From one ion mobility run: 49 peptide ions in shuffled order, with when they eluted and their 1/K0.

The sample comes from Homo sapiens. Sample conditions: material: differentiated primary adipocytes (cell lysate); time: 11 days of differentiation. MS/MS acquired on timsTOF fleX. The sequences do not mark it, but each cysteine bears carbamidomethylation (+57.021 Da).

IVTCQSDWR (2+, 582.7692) RT 13.2 min; 1/K0 = 0.872
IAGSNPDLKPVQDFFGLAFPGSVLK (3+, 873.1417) RT 79.2 min; 1/K0 = 0.957
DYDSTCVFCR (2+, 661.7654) RT 24.3 min; 1/K0 = 0.916
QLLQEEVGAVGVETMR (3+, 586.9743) RT 44.1 min; 1/K0 = 0.881
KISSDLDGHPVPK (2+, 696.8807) RT 6.6 min; 1/K0 = 0.956
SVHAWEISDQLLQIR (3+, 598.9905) RT 56.3 min; 1/K0 = 0.843
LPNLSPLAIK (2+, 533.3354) RT 42.1 min; 1/K0 = 0.804
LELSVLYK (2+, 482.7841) RT 41.9 min; 1/K0 = 0.803
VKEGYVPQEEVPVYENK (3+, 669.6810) RT 22.9 min; 1/K0 = 0.831
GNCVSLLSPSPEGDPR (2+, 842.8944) RT 28.0 min; 1/K0 = 1.029
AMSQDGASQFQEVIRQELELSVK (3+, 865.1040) RT 71.3 min; 1/K0 = 0.954
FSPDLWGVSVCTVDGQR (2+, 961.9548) RT 57.3 min; 1/K0 = 1.095
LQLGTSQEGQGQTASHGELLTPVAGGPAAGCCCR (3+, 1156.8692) RT 32.1 min; 1/K0 = 1.085
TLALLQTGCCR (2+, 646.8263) RT 31.0 min; 1/K0 = 0.909
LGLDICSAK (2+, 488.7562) RT 25.8 min; 1/K0 = 0.799
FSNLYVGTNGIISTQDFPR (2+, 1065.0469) RT 56.2 min; 1/K0 = 1.181
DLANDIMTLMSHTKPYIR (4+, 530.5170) RT 79.2 min; 1/K0 = 0.805
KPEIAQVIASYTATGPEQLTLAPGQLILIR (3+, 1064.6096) RT 78.9 min; 1/K0 = 1.084
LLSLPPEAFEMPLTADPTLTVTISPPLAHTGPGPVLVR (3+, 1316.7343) RT 79.4 min; 1/K0 = 1.180
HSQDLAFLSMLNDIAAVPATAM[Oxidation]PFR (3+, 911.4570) RT 79.6 min; 1/K0 = 0.971
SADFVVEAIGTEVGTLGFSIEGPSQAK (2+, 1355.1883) RT 80.0 min; 1/K0 = 1.358
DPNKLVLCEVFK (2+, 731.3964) RT 47.8 min; 1/K0 = 0.986
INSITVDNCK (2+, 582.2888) RT 7.4 min; 1/K0 = 0.865
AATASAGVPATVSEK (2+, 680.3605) RT 13.1 min; 1/K0 = 0.938
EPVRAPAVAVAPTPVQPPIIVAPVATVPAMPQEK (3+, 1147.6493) RT 56.2 min; 1/K0 = 1.096
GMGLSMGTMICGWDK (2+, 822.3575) RT 60.2 min; 1/K0 = 1.028
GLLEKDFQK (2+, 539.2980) RT 15.1 min; 1/K0 = 0.877
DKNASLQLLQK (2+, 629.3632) RT 19.1 min; 1/K0 = 0.896
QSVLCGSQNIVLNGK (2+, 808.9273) RT 30.2 min; 1/K0 = 1.020
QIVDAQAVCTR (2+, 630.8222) RT 11.1 min; 1/K0 = 0.906
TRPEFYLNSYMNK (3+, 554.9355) RT 35.3 min; 1/K0 = 0.785
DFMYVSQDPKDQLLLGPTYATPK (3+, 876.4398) RT 53.9 min; 1/K0 = 0.933
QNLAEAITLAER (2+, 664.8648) RT 44.0 min; 1/K0 = 0.936
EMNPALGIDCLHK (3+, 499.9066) RT 28.9 min; 1/K0 = 0.804
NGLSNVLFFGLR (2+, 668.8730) RT 75.4 min; 1/K0 = 0.934
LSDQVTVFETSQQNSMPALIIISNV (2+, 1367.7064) RT 80.4 min; 1/K0 = 1.364
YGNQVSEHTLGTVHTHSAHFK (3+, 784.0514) RT 8.0 min; 1/K0 = 0.951
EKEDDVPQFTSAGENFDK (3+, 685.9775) RT 27.6 min; 1/K0 = 0.835
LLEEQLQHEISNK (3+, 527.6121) RT 28.7 min; 1/K0 = 0.770
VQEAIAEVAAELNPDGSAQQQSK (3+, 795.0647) RT 50.9 min; 1/K0 = 0.910
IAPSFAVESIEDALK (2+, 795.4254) RT 73.4 min; 1/K0 = 1.035
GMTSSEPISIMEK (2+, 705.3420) RT 31.8 min; 1/K0 = 0.950
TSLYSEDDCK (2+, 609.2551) RT 6.7 min; 1/K0 = 0.879
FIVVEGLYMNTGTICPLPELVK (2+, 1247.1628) RT 78.9 min; 1/K0 = 1.312
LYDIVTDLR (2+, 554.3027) RT 44.5 min; 1/K0 = 0.873
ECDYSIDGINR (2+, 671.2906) RT 21.9 min; 1/K0 = 0.920
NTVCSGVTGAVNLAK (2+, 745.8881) RT 24.6 min; 1/K0 = 0.983
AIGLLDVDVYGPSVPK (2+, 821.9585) RT 58.5 min; 1/K0 = 1.048
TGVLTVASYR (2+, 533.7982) RT 25.3 min; 1/K0 = 0.853